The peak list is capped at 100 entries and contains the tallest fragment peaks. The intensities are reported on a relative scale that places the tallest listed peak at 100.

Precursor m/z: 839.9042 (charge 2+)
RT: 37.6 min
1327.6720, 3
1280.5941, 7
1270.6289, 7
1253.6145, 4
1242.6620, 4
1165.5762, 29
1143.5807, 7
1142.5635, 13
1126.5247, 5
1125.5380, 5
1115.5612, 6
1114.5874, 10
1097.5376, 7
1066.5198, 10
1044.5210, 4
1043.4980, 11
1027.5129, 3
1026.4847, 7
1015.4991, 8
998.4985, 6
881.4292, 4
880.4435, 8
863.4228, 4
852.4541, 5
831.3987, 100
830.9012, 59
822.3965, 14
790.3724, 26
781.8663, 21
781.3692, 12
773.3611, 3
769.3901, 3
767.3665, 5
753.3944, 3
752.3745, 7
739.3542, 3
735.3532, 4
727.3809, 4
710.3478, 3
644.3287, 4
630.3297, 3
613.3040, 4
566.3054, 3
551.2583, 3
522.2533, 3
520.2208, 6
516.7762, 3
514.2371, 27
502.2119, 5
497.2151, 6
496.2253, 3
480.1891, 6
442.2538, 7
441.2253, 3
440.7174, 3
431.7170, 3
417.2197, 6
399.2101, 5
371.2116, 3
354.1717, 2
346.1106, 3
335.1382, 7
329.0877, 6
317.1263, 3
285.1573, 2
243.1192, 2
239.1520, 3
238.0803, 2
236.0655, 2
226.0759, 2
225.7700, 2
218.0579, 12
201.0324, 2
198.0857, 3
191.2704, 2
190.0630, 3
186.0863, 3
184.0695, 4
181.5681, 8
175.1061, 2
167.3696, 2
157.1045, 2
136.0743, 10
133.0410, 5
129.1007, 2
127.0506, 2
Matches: {"QNRDVRQYVQGC[Carbamidomethyl]GV": "99%"}
Modified residues: carbamidomethylation on C12
Elemental formula: C68H111N25O23S
Calculated mass: 1677.8005 Da
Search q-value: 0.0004
Organism: Homo sapiens
Assigned peaks:
136.07	imm(Y)
175.11	y2
186.09	QG internal
190.06	GC[Carbamidomethyl]-CO internal
218.06	GC[Carbamidomethyl] internal
285.16	VQG internal
317.13	y3-H2O
335.14	y3
371.21	a3
399.21	b3
440.72	b7-NH3(2+)
496.23	b4-H2O
497.22	b4-NH3
514.24	b4
520.22	y5
522.25	b8-NH3(2+)
613.30	b5
644.33	b10(2+)
710.35	y12-NH3(2+)
752.37	b6-NH3
767.37	y13-NH3(2+)
781.37	b13(2+)
781.87	b13(2+) M+1
830.90	p-H2O(2+)
831.40	p-NH3(2+)
880.44	b7-NH3
1043.50	b8-NH3
1066.52	y9
1142.56	b9-NH3
1165.58	y10
1270.63	b10-NH3
1280.59	y11

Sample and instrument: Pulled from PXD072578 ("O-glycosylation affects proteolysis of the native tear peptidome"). Species sampled: Homo sapiens. Conditions of this sample: material: tear fluid; extract: endogenous peptides (10 kDa filtrate). Note that the peptides were measured with no protease digestion. Measured on Orbitrap Eclipse (HCD).